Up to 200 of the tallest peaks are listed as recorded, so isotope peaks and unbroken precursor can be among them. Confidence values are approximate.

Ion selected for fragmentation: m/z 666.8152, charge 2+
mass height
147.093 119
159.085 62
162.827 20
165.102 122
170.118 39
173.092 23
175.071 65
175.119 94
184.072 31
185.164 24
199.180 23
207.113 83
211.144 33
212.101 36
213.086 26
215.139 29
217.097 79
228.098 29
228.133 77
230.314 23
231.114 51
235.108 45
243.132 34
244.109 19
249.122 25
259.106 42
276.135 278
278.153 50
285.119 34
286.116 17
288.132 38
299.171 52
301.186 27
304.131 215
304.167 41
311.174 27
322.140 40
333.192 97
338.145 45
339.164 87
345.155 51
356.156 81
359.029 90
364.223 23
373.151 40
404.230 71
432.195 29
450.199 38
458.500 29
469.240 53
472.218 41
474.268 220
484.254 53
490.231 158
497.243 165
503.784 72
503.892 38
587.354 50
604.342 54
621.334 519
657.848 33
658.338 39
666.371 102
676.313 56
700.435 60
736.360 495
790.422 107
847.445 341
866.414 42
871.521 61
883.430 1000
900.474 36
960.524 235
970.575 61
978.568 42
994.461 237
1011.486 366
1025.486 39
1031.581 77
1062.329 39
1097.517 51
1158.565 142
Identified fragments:
175.071: b2
175.119: y1
207.113: SF-CO internal
215.139: LE-CO internal
217.097: SF-H2O internal
235.108: SF internal
243.132: LE internal
276.135: FQ internal
304.131: b3-H2O
304.167: y2
311.174: y5++
322.140: b3
432.195: b4-H2O
450.199: b4
474.268: y4
497.243: y8-H2O++
621.334: y5
736.360: y6
866.414: y7-NH3
883.430: y7
994.461: y8-NH3
1011.486: y8
1158.565: y9
Best hit: SSFQFDFGLER [almost certain, 99%]
Modified residues: none; Mass error: +0.9 ppm; Matched intensity: 55%; Bonds covered: 8 of 10; Observed mass: 1331.616 Da

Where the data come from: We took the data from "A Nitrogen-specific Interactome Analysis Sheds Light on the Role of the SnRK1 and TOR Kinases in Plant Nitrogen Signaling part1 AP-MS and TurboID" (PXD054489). The sample analysed here came from Arabidopsis thaliana. The sample: strain: PSB-D cell culture; material: cell suspension culture cells. The digest was prepared with trypsin. Recorded on Q Exactive.